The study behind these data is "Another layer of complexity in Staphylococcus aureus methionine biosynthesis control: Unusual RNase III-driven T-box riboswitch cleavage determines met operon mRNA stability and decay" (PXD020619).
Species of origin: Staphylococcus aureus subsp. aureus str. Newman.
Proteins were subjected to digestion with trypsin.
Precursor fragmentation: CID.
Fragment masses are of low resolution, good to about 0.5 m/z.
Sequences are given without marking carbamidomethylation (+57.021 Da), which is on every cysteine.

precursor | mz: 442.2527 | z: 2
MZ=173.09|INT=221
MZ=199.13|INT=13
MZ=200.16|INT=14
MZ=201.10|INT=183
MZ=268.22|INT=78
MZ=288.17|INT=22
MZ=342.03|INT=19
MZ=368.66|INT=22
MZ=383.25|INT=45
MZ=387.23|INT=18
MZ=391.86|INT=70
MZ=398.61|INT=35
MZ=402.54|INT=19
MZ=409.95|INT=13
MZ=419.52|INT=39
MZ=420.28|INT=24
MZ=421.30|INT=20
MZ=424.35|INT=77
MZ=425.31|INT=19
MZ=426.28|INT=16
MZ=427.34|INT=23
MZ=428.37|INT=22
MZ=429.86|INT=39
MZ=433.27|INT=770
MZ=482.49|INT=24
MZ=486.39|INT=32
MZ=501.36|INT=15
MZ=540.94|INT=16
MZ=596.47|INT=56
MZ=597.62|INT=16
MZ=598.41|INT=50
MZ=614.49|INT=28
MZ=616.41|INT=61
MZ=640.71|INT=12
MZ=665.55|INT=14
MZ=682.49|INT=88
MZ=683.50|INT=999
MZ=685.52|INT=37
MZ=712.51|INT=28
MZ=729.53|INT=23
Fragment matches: 268.22 y2, 383.25 y3, 482.49 y4, 596.47 y5, 683.50 y6, 201.10 b2, 288.17 b3, 616.41 b6, 729.53 b7, 598.41 b6-H2O, 712.51 b7-NH3, 173.09 a2, 433.27 parent-H2O²⁺, 597.62 y5 iso1
Plausible peptides:
1. SLSNVDIK[Label:13C(6)15N(2)] | 99%
Mass error: +0.7 ppm | Matched intensity: 77% | Bonds covered: 6 of 7 | Taxon: Staphylococcus aureus | Observed mass: 882.491 Da | Residues whose order the peaks leave open: S1-L2